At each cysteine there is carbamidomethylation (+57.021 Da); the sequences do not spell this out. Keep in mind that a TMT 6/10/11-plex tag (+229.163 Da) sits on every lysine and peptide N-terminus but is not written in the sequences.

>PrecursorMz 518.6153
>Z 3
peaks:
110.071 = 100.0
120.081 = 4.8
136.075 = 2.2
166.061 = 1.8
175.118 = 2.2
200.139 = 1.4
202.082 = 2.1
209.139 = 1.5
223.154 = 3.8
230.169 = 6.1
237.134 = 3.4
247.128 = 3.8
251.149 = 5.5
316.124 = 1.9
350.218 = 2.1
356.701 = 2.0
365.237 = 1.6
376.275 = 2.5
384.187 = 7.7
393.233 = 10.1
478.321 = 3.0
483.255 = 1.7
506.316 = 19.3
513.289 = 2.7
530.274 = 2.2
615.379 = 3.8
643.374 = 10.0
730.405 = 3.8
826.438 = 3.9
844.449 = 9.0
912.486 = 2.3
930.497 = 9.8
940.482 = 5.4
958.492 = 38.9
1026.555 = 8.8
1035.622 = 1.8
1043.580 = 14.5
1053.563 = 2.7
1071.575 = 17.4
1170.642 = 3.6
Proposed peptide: YLHSNNIVHLD
Posterior probability: 0.99
Elemental formula: C67[13C]4H109N18[15N]O20 | Calculated mass: 1552.8201 Da | Mass error: +2.6 ppm | Backbone bonds with an ion: 9 of 10 | Protein's organism: Nematostella vectensis | Cleavage: one end was not made by the enzyme | Order taken from the database: L10-D11
Fragment ions: 110.071 (H immonium), 136.075 (Y immonium), 202.082 (SN internal), 209.139 (VH-CO internal), 223.154 (LH-CO internal), 230.169 (whole tag), 237.134 (VH internal), 247.128 (y2), 251.149 (LH internal), 316.124 (SNN internal), 350.218 (IVH internal), 356.701 (b4-H2O++), 365.237 (a1), 384.187 (y3), 393.233 (b1), 478.321 (a2), 483.255 (y4), 506.316 (b2), 615.379 (a3), 643.374 (b3), 730.405 (b4), 826.438 (b5-H2O), 844.449 (b5), 930.497 (a6), 940.482 (b6-H2O), 958.492 (b6), 1043.580 (a7), 1053.563 (b7-H2O), 1071.575 (b7), 1170.642 (b8)

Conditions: The sample was obtained from Nematostella vectensis. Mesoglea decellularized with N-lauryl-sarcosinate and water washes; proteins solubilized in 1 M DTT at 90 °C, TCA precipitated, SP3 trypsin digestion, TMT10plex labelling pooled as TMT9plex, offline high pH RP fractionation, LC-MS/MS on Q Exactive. The sample: material: decellularized mesoglea (extracellular matrix). Proteins were digested with trypsin. The experiment used Q Exactive as its mass spectrometer.